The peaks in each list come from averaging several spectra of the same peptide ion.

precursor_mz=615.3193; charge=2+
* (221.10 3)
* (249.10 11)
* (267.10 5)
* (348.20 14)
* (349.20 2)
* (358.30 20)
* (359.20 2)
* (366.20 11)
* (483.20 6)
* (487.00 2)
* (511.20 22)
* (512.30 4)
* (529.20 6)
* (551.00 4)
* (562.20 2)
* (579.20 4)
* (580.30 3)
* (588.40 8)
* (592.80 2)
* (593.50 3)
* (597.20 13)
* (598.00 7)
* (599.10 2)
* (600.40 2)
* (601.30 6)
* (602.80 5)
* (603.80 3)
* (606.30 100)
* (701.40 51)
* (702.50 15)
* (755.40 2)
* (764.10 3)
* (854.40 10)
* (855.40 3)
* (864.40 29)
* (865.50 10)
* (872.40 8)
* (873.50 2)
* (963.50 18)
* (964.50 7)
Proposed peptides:
* EHVYPFVPGGK (near certain)
PTMs: none
Backbone bonds with an ion: 5 of 10
Source protein: Acetolactate synthase, mitochondrial (ilv1, P36620)
Species: Schizosaccharomyces pombe
Order not fixed by the main ion series: P5-V7, P8-K11
Labelled peaks: b2-H2O (249.10), b2 (267.10), b3-H2O (348.20), y4 (358.30), y4 isotope (359.20), b3 (366.20), b4-H2O (511.20), b4-H2O isotope (512.30), b4 (529.20), y10++ (551.00), p-H2O++ (606.30), y7 (701.40), y7 isotope (702.50), b6-H2O (755.40), b7-H2O (854.40), y8 (864.40), y8 isotope (865.50), b7 (872.40), b7 isotope (873.50), y9 (963.50), y9 isotope (964.50)

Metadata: The sample was sourced from Schizosaccharomyces pombe. Fragmentation mode: CID. Fragment m/z values are accurate only to about 0.5.